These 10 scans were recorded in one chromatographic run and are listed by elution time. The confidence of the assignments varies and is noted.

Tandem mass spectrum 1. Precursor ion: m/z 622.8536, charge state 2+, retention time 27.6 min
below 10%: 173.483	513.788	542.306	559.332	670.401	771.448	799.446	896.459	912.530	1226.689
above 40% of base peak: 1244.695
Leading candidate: RLQSGKEINTV
Est. probability: 0.90
Theoretical neutral mass: 1243.6884 Da; Bond coverage: 5 of 10; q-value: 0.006; From protein: Sorting nexin-13 (SNX13, Q9Y5W8); Species: Homo sapiens
Marked peaks: 513.788 -> b9^2+, 542.306 -> b5, 670.401 -> b6, 771.448 -> a7, 799.446 -> b7, 912.530 -> b8, 1244.695 -> prec

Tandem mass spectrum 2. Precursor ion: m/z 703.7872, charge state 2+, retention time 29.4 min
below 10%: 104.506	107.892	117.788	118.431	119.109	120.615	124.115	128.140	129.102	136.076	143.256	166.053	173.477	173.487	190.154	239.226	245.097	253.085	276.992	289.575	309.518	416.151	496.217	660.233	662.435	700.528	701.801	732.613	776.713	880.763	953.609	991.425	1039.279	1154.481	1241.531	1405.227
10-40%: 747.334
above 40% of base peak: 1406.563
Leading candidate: no confident match

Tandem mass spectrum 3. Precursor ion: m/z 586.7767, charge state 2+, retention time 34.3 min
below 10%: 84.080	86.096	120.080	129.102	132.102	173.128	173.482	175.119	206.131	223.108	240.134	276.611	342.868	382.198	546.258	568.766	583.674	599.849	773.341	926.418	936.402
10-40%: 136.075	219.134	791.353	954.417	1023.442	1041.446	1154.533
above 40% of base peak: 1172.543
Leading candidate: KQDSSTGSYSI
Est. probability: 0.90
Theoretical neutral mass: 1171.5357 Da; Bond coverage: 4 of 10; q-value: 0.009; From protein: Tetratricopeptide repeat protein 1 (TTC1, Q99614); Species: Homo sapiens
Marked peaks: 84.080 -> immonium K-NH3, 86.096 -> immonium L/I, 132.102 -> y1, 136.075 -> immonium Y, 219.134 -> y2, 240.134 -> b2-NH3, 382.198 -> y3, 546.258 -> b5, 773.341 -> b8-H2O, 791.353 -> b8, 926.418 -> a9, 936.402 -> b9-H2O, 954.417 -> b9, 1023.442 -> b10-H2O, 1041.446 -> b10, 1172.543 -> prec

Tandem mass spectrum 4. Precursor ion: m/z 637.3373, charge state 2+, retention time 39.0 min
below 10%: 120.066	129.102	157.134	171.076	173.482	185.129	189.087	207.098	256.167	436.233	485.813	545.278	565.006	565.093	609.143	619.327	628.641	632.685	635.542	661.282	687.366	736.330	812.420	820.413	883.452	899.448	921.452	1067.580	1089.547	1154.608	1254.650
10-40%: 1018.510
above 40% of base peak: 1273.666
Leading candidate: ALAPTGKEEGLST
Est. probability: 0.99
Theoretical neutral mass: 1272.6561 Da; Bond coverage: 6 of 12; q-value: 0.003; From protein: Vesicle-associated membrane protein-associated protein B/C (VAPB, O95292); Species: Homo sapiens
Marked peaks: 120.066 -> y1, 157.134 -> a2, 185.129 -> b2, 189.087 -> y2-H2O, 207.098 -> y2, 256.167 -> b3, 545.278 -> y11^2+, 820.413 -> y8, 921.452 -> y9, 1018.510 -> y10, 1067.580 -> b11, 1089.547 -> y11, 1154.608 -> b12, 1273.666 -> prec

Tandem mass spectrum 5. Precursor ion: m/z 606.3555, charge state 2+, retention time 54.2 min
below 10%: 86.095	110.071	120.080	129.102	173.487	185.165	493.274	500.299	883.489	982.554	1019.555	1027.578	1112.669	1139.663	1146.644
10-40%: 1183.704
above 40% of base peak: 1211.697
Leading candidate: no peptide assigned

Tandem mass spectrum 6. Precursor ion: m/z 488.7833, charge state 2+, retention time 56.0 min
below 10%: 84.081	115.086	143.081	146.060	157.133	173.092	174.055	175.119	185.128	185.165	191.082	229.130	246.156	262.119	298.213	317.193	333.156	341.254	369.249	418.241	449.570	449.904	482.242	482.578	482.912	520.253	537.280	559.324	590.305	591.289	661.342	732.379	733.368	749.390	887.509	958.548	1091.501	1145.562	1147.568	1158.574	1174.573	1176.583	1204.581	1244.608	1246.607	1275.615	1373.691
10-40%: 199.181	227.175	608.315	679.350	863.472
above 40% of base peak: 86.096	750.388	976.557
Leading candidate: LLAASRKM(ox)A
Est. probability: 0.95
Theoretical neutral mass: 975.5535 Da; Bond coverage: 5 of 8; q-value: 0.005; From protein: 26S proteasome non-ATPase regulatory subunit 8 (PSMD8, P48556); Species: Homo sapiens
Marked peaks: 84.081 -> immonium K-NH3, 86.096 -> immonium L/I, 115.086 -> internal AA-CO, 143.081 -> internal AA, 157.133 -> internal LA-CO, 173.092 -> y2-CH4SO, 185.128 -> internal LA, 199.181 -> a2, 227.175 -> b2, 298.213 -> b3, 341.254 -> a4, 369.249 -> b4, 590.305 -> y5-H2O, 591.289 -> y5-NH3, 608.315 -> y5, 661.342 -> y6-H2O, 679.350 -> y6, 732.379 -> y7-H2O, 733.368 -> y7-NH3, 750.388 -> y7, 863.472 -> y8, 887.509 -> b8, 976.557 -> prec

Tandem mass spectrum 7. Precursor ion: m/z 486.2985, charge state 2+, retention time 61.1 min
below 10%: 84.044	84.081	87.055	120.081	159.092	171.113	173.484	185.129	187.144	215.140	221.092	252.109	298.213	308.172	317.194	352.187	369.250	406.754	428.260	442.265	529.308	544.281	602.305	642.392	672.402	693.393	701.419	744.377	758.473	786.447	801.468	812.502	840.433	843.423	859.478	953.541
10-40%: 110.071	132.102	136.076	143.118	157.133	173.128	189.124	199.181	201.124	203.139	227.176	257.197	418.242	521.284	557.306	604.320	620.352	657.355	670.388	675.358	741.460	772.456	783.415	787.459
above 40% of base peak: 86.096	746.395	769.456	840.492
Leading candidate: ALSREIVAI
Est. probability: 0.90
Theoretical neutral mass: 970.5811 Da; Bond coverage: 6 of 8; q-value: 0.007; From protein: COMM domain-containing protein 8 (COMMD8, Q9NX08); Species: Homo sapiens
Marked peaks: 84.044 -> immonium E-H2O, 86.096 -> immonium L/I, 132.102 -> y1, 157.133 -> a2, 185.129 -> b2, 203.139 -> y2, 428.260 -> b4, 442.265 -> y8-NH3^2+, 529.308 -> a5, 557.306 -> b5, 642.392 -> a6, 670.388 -> b6, 741.460 -> a7, 769.456 -> b7, 787.459 -> y7, 812.502 -> a8, 840.492 -> b8
Looks chimeric with: GLHNVVYGI (2+), giving 171.113 -> b2, 189.124 -> y2, 308.172 -> b3, 352.187 -> y3, 521.284 -> b5, 620.352 -> b6, 783.415 -> b7, 840.433 -> b8

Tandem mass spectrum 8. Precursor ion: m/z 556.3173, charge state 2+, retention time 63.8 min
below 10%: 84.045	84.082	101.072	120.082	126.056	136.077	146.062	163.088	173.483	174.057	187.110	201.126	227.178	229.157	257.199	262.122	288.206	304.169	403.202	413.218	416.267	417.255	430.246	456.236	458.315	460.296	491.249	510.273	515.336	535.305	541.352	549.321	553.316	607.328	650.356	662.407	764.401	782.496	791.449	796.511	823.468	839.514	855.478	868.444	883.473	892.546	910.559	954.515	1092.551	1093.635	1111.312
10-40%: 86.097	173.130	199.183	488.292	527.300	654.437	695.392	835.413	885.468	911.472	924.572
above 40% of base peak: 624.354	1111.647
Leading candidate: no reliable match

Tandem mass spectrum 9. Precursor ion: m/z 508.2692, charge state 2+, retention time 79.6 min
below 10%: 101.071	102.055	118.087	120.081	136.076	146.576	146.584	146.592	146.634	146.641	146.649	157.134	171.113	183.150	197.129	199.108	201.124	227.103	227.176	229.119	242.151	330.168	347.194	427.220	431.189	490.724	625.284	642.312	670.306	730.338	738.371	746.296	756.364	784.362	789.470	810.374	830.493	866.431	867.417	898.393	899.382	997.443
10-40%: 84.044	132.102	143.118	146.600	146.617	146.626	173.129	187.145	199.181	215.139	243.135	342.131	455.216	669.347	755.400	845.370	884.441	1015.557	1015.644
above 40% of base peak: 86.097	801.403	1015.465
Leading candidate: TLPEDISQL
Est. probability: 0.85
Runners-up: none of these 0.15
Theoretical neutral mass: 1014.5233 Da; Bond coverage: 3 of 8; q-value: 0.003; From protein: TBC domain-containing protein kinase-like protein (TBCK, Q8TEA7); Species: Homo sapiens
Marked peaks: 84.044 -> immonium E-H2O, 86.097 -> immonium L/I, 101.071 -> immonium Q, 102.055 -> immonium E, 132.102 -> y1, 173.129 -> internal IS-CO, 187.145 -> a2, 197.129 -> b2-H2O, 199.108 -> internal PE-CO, 201.124 -> internal IS, 215.139 -> b2, 227.103 -> internal PE, 229.119 -> internal DI, 242.151 -> y2-H2O, 243.135 -> y2-NH3, 330.168 -> y3-NH3, 342.131 -> internal PED, 347.194 -> y3, 455.216 -> internal LPED, 669.347 -> b6, 670.306 -> internal PEDISQ, 738.371 -> b7-H2O, 801.403 -> y7, 866.431 -> b8-H2O, 867.417 -> b8-NH3, 884.441 -> b8

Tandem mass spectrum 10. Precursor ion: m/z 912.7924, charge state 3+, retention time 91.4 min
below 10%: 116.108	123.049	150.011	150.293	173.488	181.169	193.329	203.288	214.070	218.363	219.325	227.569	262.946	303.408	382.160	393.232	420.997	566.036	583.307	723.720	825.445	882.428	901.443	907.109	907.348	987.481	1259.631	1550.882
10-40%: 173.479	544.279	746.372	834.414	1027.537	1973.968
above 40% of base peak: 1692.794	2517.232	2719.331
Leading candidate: unidentified

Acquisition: Species: Homo sapiens. Sample details: run type: fraction series; strain: SK-N-MC expressing HLA-A*02:01; material: cells; health: Ewing sarcoma; treatment: untreated; extract: HLA class I peptides (bb7.2 immunoprecipitation); fraction: 2. No protease step here; the peptides were measured undigested. Acquisition was done on Orbitrap Fusion.